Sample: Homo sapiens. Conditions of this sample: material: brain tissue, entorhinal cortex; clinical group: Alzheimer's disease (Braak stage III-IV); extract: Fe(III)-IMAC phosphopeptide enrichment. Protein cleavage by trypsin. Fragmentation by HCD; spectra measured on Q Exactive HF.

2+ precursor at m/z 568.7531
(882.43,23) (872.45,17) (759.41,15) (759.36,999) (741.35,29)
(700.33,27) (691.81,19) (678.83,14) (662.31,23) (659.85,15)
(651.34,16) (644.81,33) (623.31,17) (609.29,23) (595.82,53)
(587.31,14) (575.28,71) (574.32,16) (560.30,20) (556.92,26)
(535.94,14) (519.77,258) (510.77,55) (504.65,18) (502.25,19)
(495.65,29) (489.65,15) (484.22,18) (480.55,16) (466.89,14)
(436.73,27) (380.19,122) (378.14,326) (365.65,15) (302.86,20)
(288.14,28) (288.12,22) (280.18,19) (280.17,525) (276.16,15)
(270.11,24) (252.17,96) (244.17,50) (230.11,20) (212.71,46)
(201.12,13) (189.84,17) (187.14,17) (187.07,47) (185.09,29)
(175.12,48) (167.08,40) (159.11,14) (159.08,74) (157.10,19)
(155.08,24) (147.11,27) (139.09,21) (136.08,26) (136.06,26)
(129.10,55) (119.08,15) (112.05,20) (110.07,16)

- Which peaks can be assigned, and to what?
  y1	175.12
y5	575.28
y5++	288.14
y6	662.31
y7	759.36
y7++	380.19
y8	872.45
y8++	436.73
b3	378.14
y7-H2O	741.35
b2-H3PO4	167.08
b3-H3PO4	280.17
p-H3PO4++	519.77
int. PS-CO	157.10
int. PS	185.09

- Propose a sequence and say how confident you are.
  1) S(+79.97)PIPSPTSDR (99%)

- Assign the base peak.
  The ion at m/z 759.36 is y7, corresponding to the last 7 residues (PSPTSDR), charge 1+.

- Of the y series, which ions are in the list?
  y1, y5, y6, y7 and y8.

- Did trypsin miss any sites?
  No, none.